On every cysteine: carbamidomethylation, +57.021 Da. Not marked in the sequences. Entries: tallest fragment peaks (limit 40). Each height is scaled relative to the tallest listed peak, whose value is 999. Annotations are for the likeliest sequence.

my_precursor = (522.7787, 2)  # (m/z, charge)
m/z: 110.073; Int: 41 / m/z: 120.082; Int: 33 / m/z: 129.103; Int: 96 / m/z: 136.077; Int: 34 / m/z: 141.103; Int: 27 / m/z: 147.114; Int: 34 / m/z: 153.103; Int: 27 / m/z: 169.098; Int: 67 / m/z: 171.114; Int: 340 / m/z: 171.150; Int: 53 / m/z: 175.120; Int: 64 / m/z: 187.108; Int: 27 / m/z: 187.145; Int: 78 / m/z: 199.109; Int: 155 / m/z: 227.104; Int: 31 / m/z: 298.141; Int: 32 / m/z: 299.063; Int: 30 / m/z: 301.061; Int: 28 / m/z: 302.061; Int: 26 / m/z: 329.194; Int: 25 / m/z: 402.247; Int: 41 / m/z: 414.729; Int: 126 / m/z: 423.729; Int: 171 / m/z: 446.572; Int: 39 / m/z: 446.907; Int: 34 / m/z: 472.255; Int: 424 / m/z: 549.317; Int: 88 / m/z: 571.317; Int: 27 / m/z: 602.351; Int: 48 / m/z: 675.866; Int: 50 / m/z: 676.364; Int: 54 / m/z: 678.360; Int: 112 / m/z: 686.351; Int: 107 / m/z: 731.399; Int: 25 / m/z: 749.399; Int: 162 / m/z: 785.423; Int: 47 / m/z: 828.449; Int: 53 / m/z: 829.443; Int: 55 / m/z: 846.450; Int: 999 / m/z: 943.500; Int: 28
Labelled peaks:
m/z 120.082: F immonium
m/z 141.103: int(PA-CO)
m/z 169.098: int(PA)
m/z 171.114: a2
m/z 175.120: y1
m/z 199.109: b2
m/z 298.141: int(PAE)
m/z 402.247: y3
m/z 423.729: y7 2+
m/z 472.255: y8 2+
m/z 549.317: y4
m/z 678.360: y5
m/z 749.399: y6
m/z 846.450: y7
m/z 943.500: y8
Likeliest peptide: TPPAEFVQR
Confidence in the match: secure, 99%
Also possible: none found
Modified residues: none
Molecular formula: C47H73N13O14
Calculated monoisotopic mass: 1043.5400 Da
Precursor error: +2.7 ppm
Share of listed intensity explained: 70%
Cleavages seen: 7 of 8
Protein match: Mitogen-activated protein kinase 12 (MAPK12, P53778)
Location: 244-252
Observed mass: 1043.543 Da
Residues whose order the peaks leave open: V7-Q8

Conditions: This sample is of Homo sapiens origin. Peptides were fragmented with HCD.